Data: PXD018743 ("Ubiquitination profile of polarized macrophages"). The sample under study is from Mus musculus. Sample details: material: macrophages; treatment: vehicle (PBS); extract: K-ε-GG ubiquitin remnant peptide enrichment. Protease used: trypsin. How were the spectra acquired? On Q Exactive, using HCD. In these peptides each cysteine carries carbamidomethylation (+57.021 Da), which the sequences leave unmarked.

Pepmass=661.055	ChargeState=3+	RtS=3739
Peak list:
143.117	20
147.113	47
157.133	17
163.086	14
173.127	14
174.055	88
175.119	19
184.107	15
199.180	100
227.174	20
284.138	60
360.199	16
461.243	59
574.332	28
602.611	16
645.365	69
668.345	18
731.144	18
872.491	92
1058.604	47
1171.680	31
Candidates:
* IIANVGK[+114.0429]ISVGGIAITGAGR	probable, 90%
Mods: a diglycine remnant of ubiquitin on K7
Molecular formula: C86H153N27O26
Matched intensity: 59%
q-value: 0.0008
Protein match: Protein mono-ADP-ribosyltransferase PARP9 (Parp9, Q8CAS9)
Position in protein: 170-189
Neutral mass: 1980.143 Da
Residues whose order the peaks leave open: A3-K7, S9-V10, G11-I13, G17-G19
Explained peaks: 175.119 -> y1; 360.199 -> y4; 461.243 -> y5; 574.332 -> y6; 645.365 -> y7; 872.491 -> y10; 1058.604 -> y12; 1171.680 -> y13; 227.174 -> b2; 199.180 -> a2